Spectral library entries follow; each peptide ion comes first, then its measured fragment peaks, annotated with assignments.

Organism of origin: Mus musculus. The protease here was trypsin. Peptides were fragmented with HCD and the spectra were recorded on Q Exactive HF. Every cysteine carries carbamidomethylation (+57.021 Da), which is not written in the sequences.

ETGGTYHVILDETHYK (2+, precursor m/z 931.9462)
129.102	741 "y1-H2O",
130.086	159 "y1-NH3",
136.075	498 "immonium Y",
147.113	493 "y1",
175.118	413,
201.123	160,
209.139	496 "internal HV-CO",
237.134	212 "internal HV",
279.132	228,
285.132	175,
301.127	498 "internal YH",
304.958	365,
304.994	193,
310.177	744 "y2",
389.237	202,
429.218	459,
430.216	182,
447.234	647 "y3",
548.280	675 "y4",
677.323	231 "y5",
718.308	187,
728.296	430 "b7-H2O",
746.311	590 "b7",
759.329	163,
768.367	154 "b14-H2O^2+",
792.354	369 "y6",
817.373	206,
827.364	379 "b8-H2O",
845.373	693 "b8",
905.437	720 "y7",
922.937	556 "precursor-H2O^2+",
1018.518	999 "y8",
1019.505	203,
1024.497	197,
1117.590	877 "y9",
1236.586	162,
1254.640	583 "y10",
1398.649	338 "b13-H2O",
1416.631	200,
1539.793	163
Estimated confidence: 99%

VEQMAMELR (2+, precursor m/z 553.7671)
120.081	65,
129.102	38,
136.075	50,
143.117	166,
156.113	31,
158.092	45 "y1-NH3",
166.049	26,
175.118	222 "y1",
183.076	72,
200.102	94,
201.123	99 "a2",
229.117	47 "b2",
244.092	25,
271.175	61 "y2-NH3",
288.202	999 "y2",
290.185	31,
298.102	26,
315.128	97,
323.696	36,
357.176	27 "b3",
359.191	31,
397.230	175,
403.228	25,
417.242	29 "y3",
430.708	32 "y7-H2O^2+",
504.275	72,
506.259	125,
510.260	28,
518.771	26,
548.285	52 "y4",
619.321	107 "y5",
621.285	38,
646.385	62,
732.320	25,
750.360	96 "y6",
793.452	79,
820.379	230,
861.393	33 "y7-NH3",
878.418	99 "y7",
908.480	125
Estimated confidence: 99%

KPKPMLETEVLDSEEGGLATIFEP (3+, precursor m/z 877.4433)
120.080	999 "immonium F",
129.102	148,
136.075	60,
187.144	64 "internal TI-CO",
201.122	69 "internal EV-CO",
215.138	77 "internal TI",
217.081	55 "internal SE",
226.154	216 "b2",
227.101	893 "y2-H2O",
229.117	61 "internal EV",
231.096	80 "internal ET",
233.163	88 "internal IF-CO",
245.112	58 "y2",
249.122	167 "internal FE-CO",
261.158	91 "internal IF",
268.164	63,
277.117	460 "internal FE",
304.991	55,
354.247	58 "b3",
527.782	78 "b9^2+",
577.316	102 "b10^2+",
633.855	69 "b11^2+",
688.277	60,
824.458	60 "b7",
863.925	57 "b15^2+",
892.440	56 "b16^2+",
920.948	252 "b17^2+",
955.447	58,
963.991	91,
977.490	168 "b18^2+",
1013.014	138 "b19^2+",
1054.535	350 "b20-H2O^2+",
1063.523	162 "b20^2+",
1064.041	143,
1111.070	86 "b21-H2O^2+",
1120.068	65 "b21^2+",
1153.625	149 "b10",
1194.101	61 "y22-H2O^2+",
1266.703	106 "b11",
1381.725	93 "b12"
Estimated confidence: 99%

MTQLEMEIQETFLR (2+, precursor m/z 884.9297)
120.081	598 "immonium F",
129.102	241,
136.075	562,
147.112	152,
160.078	247,
175.118	823 "y1",
197.128	190,
205.100	182 "a2",
214.154	165 "internal QL-CO",
215.084	275 "b2-H2O",
230.113	306 "internal TQ",
233.094	164 "b2",
233.164	157 "internal FL-CO",
242.149	219 "internal QL",
243.133	138 "internal LE",
260.105	164,
261.158	208 "internal FL",
283.144	131,
343.143	638 "b3-H2O",
354.167	148,
361.153	519 "b3",
371.192	178 "internal QLE",
435.269	148 "y3",
451.229	151,
472.241	130 "internal TQLE",
474.238	165 "b4",
536.312	310 "y4",
564.312	133,
642.242	135,
665.357	256 "y5",
793.417	552 "y6",
906.504	563 "y7",
984.548	194,
1035.547	565 "y8",
1166.580	999 "y9",
1277.608	152 "y10-H2O",
1295.626	952 "y10",
1297.661	157,
1397.637	136,
1408.705	449 "y11"
Estimated confidence: 99%